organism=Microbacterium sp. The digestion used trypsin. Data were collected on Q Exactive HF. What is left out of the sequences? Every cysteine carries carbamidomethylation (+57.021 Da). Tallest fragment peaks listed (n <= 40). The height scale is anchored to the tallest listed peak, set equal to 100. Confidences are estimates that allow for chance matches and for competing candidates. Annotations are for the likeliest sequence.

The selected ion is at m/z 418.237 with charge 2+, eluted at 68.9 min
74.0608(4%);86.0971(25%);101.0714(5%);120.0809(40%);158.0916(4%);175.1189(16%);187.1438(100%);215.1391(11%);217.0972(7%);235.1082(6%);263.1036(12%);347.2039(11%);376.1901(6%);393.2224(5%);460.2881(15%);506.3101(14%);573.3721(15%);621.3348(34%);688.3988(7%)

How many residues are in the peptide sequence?
7 residues in total.

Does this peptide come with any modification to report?
No, none to report.

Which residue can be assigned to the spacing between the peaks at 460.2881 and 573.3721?
Observed 113.0840, residue mass 113.0841, matched to leucine or isoleucine (L/I).

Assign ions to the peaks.
y(1) +R at 175.1189, y(3) +AT at 347.2039, y(4) +L at 460.2881, y(5) +L at 573.3721, y(6) +D at 688.3988, b(2) +FD at 263.1036, b(3) +L at 376.1901, y(1)-NH3 at 158.0916, a(2) at 235.1082, imm T at 74.0608, imm L/I at 86.0971, imm F at 120.0809

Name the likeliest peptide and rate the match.
1. FDLLATR (0.99)

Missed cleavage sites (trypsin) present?
No.

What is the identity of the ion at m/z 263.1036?
For m/z 263.1036, the assignment is b(2): the first 2 residues (FD), charge 1+.